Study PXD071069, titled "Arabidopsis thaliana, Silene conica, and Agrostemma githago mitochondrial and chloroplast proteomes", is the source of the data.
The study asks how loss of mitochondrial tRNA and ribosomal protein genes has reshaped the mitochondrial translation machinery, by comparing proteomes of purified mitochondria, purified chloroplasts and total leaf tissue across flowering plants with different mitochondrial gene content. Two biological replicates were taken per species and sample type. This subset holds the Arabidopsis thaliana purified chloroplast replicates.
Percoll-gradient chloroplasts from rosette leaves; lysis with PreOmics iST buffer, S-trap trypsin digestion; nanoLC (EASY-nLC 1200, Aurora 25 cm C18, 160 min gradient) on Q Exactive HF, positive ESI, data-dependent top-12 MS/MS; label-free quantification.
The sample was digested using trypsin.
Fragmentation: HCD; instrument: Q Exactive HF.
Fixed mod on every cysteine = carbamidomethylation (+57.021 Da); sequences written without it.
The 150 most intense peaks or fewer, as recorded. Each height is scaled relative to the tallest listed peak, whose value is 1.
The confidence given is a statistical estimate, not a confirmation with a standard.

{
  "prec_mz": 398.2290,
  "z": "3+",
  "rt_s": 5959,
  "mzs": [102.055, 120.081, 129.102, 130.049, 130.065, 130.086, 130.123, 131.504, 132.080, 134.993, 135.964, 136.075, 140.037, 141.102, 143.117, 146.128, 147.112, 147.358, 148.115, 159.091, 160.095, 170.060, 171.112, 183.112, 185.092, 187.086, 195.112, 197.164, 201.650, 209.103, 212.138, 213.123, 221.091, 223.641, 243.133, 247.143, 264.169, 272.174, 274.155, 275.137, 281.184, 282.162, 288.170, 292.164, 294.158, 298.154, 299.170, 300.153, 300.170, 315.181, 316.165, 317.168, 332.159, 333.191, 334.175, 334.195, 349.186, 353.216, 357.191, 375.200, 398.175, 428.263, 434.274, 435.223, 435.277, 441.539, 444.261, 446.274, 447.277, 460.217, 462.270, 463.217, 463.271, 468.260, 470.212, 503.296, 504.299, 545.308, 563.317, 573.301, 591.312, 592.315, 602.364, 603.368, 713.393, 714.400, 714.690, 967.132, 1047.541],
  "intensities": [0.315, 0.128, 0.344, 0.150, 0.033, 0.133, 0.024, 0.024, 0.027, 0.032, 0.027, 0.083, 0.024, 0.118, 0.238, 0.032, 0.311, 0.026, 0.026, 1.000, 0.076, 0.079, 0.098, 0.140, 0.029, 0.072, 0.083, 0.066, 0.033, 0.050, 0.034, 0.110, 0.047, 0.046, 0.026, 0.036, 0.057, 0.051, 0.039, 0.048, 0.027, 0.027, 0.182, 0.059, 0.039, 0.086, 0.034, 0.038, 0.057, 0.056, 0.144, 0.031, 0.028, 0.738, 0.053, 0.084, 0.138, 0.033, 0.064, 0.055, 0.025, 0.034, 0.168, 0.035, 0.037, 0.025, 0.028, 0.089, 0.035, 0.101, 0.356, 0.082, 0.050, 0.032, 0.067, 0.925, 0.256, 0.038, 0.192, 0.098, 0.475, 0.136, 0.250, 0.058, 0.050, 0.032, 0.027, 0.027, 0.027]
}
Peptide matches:
1. KYGLEVGLWK	99%
Mods: none
Chemical formula: C58H89N13O14
Calculated monoisotopic mass: 1191.6652 Da
Error: -0.0 ppm
Share of listed intensity explained: 78%
Bonds covered: 8 of 9
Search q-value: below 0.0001
Peak annotations:
| m/z | ion |
|---|---|
| 159.091 | imm. W |
| 503.296 | y4 |
| 333.191 | y2 |
| 591.312 | b5 |
| 462.270 | b4 |
| 129.102 | y1-H2O |
| 102.055 | imm. E |
| 147.112 | y1 |
| 504.299 | y4+i |
| 602.364 | y5 |
| 143.117 | internal-GL-CO |
| 563.317 | a5 |
| 434.274 | a4 |
| 316.165 | y2-NH3 |
| 349.186 | b3 |
| 592.315 | b5+i |
| 130.086 | y1-NH3 |
| 171.112 | internal-GL |
| 573.301 | b5-H2O |
| 446.274 | y3 |
| 334.195 | y2+i |
| 136.075 | imm. Y |
| 463.217 | internal-YGLE |
| 160.095 | imm. W+i |
| 357.191 | internal-GLW |
| 292.164 | b2 |
| 603.368 | y5+i |
| 300.170 | internal-LW |
| 264.169 | a2 |
| 315.181 | y2-H2O |
| 334.175 | internal-YGL |
| 272.174 | internal-LW-CO |
| 713.393 | y6-H2O |
| 463.271 | b4+i |
| 275.137 | b2-NH3 |
| 221.091 | internal-YG |
| 223.641 | y3(2+) |
| 274.155 | b2-H2O |
| 300.153 | internal-GLE |
| 435.277 | a4+i |
| 447.277 | y3+i |
| 428.263 | y3-H2O |
| 714.400 | y6-H2O+i |
| 317.168 | y2-NH3+i |
| 332.159 | b3-NH3 |
| 444.261 | b4-H2O |
| 1047.541 | y9-NH3 |
| 148.115 | y1+i |
| 243.133 | internal-LE |